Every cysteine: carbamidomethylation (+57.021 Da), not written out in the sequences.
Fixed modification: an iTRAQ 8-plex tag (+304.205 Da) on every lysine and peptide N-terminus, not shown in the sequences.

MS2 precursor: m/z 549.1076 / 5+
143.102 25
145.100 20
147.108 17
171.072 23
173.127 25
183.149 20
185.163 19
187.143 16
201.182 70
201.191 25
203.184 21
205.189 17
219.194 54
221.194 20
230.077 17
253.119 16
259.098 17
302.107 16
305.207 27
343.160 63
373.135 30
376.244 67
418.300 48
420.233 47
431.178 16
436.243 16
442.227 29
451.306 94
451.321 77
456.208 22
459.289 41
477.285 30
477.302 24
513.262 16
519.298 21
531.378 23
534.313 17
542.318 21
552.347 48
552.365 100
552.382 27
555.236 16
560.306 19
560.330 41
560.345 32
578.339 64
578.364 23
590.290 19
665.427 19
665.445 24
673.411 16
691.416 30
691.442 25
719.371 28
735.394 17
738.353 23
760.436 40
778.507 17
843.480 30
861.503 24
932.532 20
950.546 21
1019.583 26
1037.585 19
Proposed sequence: ATTLSTASIDDAAVINDLITK
Certainty: 90%
Mods: only the fixed ones
Theoretical neutral mass: 2740.5320 Da
Error: -11.1 ppm
Bond coverage: 9 of 20
Taxon: Arachis hypogaea
Neutral mass: 2740.502 Da
Order not fixed by the main ion series: S5-A7, I9-L18
Fragment matches:
143.102 25 unassigned
145.100 20 unassigned
147.108 17 unassigned
171.072 23 unassigned
173.127 25 unassigned
183.149 20 unassigned
185.163 19 unassigned
187.143 16 unassigned
201.182 70 unassigned
201.191 25 unassigned
203.184 21 unassigned
205.189 17 unassigned
219.194 54 unassigned
221.194 20 unassigned
230.077 17 unassigned
253.119 16 unassigned
259.098 17 unassigned
302.107 16 unassigned
305.207 27 unassigned
343.160 63 int IND
373.135 30 int DDAA
376.244 67 b1
418.300 48 unassigned
420.233 47 unassigned
431.178 16 int SIDD
436.243 16 unassigned
442.227 29 int VIND
451.306 94 unassigned
451.321 77 y1
456.208 22 unassigned
459.289 41 b2-18
477.285 30 unassigned
477.302 24 b2
513.262 16 unassigned
519.298 21 unassigned
531.378 23 unassigned
534.313 17 unassigned
542.318 21 unassigned
552.347 48 unassigned
552.365 100 y2
552.382 27 unassigned
555.236 16 unassigned
560.306 19 unassigned
560.330 41 b3-18
560.345 32 unassigned
578.339 64 b3
578.364 23 unassigned
590.290 19 unassigned
665.427 19 unassigned
665.445 24 y3
673.411 16 b4-18
691.416 30 unassigned
691.442 25 b4
719.371 28 unassigned
735.394 17 unassigned
738.353 23 unassigned
760.436 40 b5-18
778.507 17 unassigned
843.480 30 unassigned
861.503 24 b6-18
932.532 20 b7-18
950.546 21 b7
1019.583 26 b8-18
1037.585 19 b8

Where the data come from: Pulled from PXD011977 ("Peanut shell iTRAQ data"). The origin of the sample is Arachis hypogaea. Sample conditions: run type: fraction series; material: shell; extract: high-pH reversed-phase peptide fraction; itraq channels: mixed treatment conditions. Cleavage enzyme: trypsin. Instrument for these spectra: TripleTOF 5600.